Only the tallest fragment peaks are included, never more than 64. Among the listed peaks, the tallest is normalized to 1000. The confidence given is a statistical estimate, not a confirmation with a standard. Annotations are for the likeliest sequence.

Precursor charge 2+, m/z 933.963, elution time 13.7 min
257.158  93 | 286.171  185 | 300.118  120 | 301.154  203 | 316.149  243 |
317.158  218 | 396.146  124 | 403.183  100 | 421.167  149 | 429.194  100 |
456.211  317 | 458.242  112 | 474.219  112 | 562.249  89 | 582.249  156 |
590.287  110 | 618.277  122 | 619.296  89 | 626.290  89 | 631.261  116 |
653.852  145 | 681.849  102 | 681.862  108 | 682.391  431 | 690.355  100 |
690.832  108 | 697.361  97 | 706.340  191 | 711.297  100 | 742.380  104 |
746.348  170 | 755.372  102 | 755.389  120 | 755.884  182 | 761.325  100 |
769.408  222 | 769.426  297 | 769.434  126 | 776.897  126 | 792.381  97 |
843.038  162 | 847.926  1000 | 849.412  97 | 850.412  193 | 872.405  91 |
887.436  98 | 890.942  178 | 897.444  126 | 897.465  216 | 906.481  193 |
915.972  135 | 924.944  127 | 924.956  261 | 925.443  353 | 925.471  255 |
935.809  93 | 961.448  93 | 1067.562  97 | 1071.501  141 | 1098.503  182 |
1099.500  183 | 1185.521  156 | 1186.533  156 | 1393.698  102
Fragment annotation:
301.154  y3
682.391  y7
769.426  y8
906.481  y9
653.852  y13^2
1393.698  y14
697.361  y14^2
316.149  b3
403.183  b4
474.219  b5
618.277  b7
961.448  b10
1098.503  b11
1185.521  b12
755.389  b15^2
847.926  b17^2
456.211  b5-H2O
887.436  b18-H2O^2
924.956  parent-H2O^2
925.443  parent-NH3^2
755.884  b15^2 iso1
1099.500  b11 iso1
1186.533  b12 iso1
Sequence: SVESASGETLHSPKVGQPG
Posterior probability: 0.99
Other candidates: n/a
Modifications: none | Molecular formula: C78H127N23O30 | Calculated mass: 1865.9119 Da | Explained intensity: 49% | From protein: Alpha-2-HS-glycoprotein (Ahsg, P29699) | Position in protein: 309-327 | Measured neutral mass: 1865.911 Da

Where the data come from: Taxon: Mus musculus. Recorded for this sample: material: plasma; extract: endogenous peptide extract. Digestion protocol: none (no protease). Note that the instrument was timsTOF HT.